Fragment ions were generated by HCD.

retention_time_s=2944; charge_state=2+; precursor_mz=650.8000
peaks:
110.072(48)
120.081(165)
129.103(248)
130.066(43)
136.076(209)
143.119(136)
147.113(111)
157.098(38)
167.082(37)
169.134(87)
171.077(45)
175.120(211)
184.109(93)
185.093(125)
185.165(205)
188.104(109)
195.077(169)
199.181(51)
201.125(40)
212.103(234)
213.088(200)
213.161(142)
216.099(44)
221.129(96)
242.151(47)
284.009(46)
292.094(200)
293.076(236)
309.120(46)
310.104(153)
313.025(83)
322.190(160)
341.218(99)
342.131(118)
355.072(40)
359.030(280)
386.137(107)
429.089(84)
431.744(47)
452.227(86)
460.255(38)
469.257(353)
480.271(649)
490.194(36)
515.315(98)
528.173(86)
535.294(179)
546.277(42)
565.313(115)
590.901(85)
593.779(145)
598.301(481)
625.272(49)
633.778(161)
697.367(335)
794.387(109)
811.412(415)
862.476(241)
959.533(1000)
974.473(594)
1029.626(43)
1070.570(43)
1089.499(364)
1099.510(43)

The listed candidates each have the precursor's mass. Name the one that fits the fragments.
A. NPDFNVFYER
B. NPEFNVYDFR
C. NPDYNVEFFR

C, which is NPDYNVEFFR. How many b and y ions does each candidate match? 5 for A, 5 for B and 11 for C.

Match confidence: strong
Interpreted peaks: [(175.120, "y1+"), (322.190, "y2+"), (469.257, "y3+"), (598.301, "y4+"), (697.367, "y5+"), (811.412, "y6+"), (974.473, "y7+"), (1089.499, "y8+"), (593.779, "y9++"), (212.103, "b2+"), (490.194, "b4+"), (452.227, "y3-NH3+"), (794.387, "y6-NH3+"), (195.077, "b2-NH3+"), (309.120, "b3-H2O+"), (310.104, "b3-NH3+"), (184.109, "a2+"), (185.093, "int PD-CO"), (213.088, "int PD"), (120.081, "imm F"), (136.076, "imm Y")]